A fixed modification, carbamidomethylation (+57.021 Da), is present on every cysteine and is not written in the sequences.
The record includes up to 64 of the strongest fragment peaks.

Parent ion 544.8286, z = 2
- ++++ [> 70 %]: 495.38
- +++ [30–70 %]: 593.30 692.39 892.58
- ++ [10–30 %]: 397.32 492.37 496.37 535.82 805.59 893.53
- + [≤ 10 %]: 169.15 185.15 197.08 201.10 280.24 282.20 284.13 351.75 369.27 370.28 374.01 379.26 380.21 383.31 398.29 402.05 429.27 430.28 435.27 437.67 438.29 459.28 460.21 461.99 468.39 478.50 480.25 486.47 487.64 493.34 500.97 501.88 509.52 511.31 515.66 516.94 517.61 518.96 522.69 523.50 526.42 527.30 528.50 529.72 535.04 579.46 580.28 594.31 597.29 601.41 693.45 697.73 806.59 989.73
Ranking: {"VPSLVTGFLR": "confident, 99%"}
Modifications: none; Calculated monoisotopic mass: 1087.6390 Da; Intensity explained: 69%; Cleavages seen: 7 of 9; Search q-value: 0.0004; Protein's organism: Canis lupus
What each peak is:
* 169.15 = a2
* 197.08 = b2
* 284.13 = b3
* 369.27 = a4
* 379.26 = b4-18
* 397.32 = b4
* 398.29 = b4 M+1
* 435.27 = y3
* 468.39 = a5
* 492.37 = y4
* 493.34 = y4 M+1
* 495.38 = y9^2+
* 496.37 = b5
* 535.82 = precursor-18^2+
* 579.46 = b6-18
* 593.30 = y5
* 594.31 = y5 M+1
* 692.39 = y6
* 693.45 = y6 M+1
* 805.59 = y7
* 806.59 = y7 M+1
* 892.58 = y8
* 893.53 = y8 M+1

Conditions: Source organism: Canis lupus familiaris. Sample conditions: strain: MDCK; material: extracellular vesicles from conditioned medium; medium: MEM with 5% exosome-depleted FBS; extract: ultracentrifugation pellet, tryptic digest. Digested with trypsin. Instrument = LTQ Orbitrap Elite. Fragment masses are of low resolution, good to about 0.5 m/z.